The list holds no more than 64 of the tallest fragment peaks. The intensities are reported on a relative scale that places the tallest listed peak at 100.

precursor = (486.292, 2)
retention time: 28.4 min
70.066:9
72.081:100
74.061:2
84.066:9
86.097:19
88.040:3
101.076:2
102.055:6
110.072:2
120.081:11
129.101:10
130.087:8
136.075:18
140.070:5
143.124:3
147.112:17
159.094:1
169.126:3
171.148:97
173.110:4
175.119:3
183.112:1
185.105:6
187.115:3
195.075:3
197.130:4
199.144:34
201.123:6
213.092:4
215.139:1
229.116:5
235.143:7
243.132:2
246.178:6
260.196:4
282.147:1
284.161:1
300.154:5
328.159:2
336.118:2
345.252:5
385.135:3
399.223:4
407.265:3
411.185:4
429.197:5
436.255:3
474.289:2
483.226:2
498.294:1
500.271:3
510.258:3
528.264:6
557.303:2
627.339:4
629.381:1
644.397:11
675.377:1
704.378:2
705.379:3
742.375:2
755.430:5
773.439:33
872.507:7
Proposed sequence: VVEGLEVVK [near certain, 99%]
Modified residues: none; Molecular formula: C44H78N10O14; Monoisotopic mass: 970.5699 Da; Intensity explained: 72%; Backbone bonds with an ion: 7 of 8; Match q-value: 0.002; Source protein: Peptidyl-prolyl cis-trans isomerase (GSMUA_215220.1, A0A804IB98)
Explained peaks: y1 147.112 | y2 246.178 | y3 345.252 | y4 474.289 | y6 644.397 | y7 773.439 | y8 872.507 | b2 199.144 | b5 498.294 | b6 627.339 | y1-H2O 129.101 | y1-NH3 130.087 | y7-H2O 755.430 | a2 171.148 | int. VE-CO 201.123 | int. LE-CO 215.139 | int. VE 229.116 | int. LE 243.132 | int. EGL 300.154 | int. VEGL 399.223 | int. EGLE 429.197 | Imm-V 72.081 | Imm-L/I 86.097 | Imm-E 102.055

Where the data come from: Sample species: Musa AAB Group. Protein cleavage by trypsin. Instrument for these spectra: Q Exactive.